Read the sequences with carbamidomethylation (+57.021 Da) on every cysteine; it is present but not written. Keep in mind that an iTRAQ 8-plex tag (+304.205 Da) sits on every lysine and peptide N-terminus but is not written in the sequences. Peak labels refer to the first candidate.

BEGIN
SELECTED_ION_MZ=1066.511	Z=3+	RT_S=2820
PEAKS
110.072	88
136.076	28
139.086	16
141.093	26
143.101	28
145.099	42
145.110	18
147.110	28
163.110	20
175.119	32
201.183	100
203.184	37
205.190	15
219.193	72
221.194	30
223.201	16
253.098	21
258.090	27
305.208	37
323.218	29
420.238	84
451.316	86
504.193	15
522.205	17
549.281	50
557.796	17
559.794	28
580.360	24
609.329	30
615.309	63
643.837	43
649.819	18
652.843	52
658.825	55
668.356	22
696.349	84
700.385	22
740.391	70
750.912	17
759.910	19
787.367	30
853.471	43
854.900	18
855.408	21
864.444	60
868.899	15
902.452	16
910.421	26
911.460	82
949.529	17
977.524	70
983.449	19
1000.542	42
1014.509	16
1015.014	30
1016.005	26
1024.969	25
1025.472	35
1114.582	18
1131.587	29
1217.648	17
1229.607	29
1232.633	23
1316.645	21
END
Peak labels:
110.072 H immonium
136.076 Y immonium
258.090 internal PC
420.238 b1+
451.316 y1+
522.205 internal PCYT
549.281 b2+
557.796 b7++
580.360 y2+
615.309 b8++
649.819 b9-H2O++
658.825 b9++
668.356 a3+
696.349 b3+
740.391 y3+
787.367 b11++
853.471 y4+
864.444 b5+
868.899 b12++
910.421 b13-H2O++
949.529 a6+
977.524 b6+
983.449 b14++
1000.542 y5+
1024.969 b15-H2O++
1025.472 b15-NH3++
1114.582 b7+
1131.587 y6+
1229.607 b8+
1232.633 y7+
1316.645 b9+
Leading candidate: DEFPALHDSPCYTQTMFICEK - firm, 99%
Modified residues: only the fixed ones | Calculated mass: 3196.5129 Da | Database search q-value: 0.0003 | Source protein: C-type lectin (C7M84_006995, A0A3R7MEV3) | Location: 147-167 | Organism: Penaeus vannamei | Precursor neutral mass: 3196.511 Da | Residues the ladder does not order: P4-A5, P10-C11, T13-Q14

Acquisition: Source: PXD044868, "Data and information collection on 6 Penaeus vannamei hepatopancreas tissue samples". Derived from Penaeus vannamei. Recorded for this sample: material: hepatopancreas; treatment: white spot syndrome virus infection; time: 12 h post infection. The protease here was trypsin. Acquisition was done on Q Exactive HF.